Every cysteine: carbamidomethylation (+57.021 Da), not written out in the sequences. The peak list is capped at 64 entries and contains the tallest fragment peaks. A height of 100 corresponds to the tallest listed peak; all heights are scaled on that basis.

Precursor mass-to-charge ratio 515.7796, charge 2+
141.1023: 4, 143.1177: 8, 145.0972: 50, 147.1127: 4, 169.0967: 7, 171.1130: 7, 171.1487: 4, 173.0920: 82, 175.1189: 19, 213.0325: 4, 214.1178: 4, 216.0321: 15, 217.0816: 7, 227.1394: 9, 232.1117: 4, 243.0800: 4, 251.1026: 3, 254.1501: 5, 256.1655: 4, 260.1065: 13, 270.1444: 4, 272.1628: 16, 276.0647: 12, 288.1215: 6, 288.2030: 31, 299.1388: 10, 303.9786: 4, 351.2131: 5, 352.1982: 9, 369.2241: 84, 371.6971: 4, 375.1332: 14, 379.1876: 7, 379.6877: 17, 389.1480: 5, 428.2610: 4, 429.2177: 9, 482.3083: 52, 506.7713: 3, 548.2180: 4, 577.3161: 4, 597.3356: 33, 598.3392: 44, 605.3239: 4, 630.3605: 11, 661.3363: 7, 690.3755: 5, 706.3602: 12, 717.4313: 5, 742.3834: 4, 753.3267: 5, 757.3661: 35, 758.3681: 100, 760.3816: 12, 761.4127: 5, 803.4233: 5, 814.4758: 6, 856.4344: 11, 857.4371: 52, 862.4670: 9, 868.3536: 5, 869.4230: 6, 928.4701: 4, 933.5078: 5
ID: SEAITTPGVR [0.90]
Molecular formula: C43H75N13O16 | Mass error: -0.8 ppm | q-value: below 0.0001 | Protein: E3 ubiquitin-protein ligase MYCBP2 (MYCBP2, A0AAA9SEE8) | Protein positions: 4610-4619 | Protein's organism: Bos taurus | Observed mass: 1029.545 Da
Peaks accounted for: 175.1189: y1, 217.0816: b2, 288.1215: b3, 428.2610: y4, 506.7713: prec-H2O(2+), 630.3605: y6, 757.3661: b8, 814.4758: y8, 856.4344: b9

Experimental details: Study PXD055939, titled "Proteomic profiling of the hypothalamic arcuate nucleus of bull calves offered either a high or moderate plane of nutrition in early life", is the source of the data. The sample analysed here came from Bos taurus. Sample details: material: hypothalamic arcuate nucleus. Digest: trypsin. MS2 spectra: HCD, acquired on Q Exactive HF.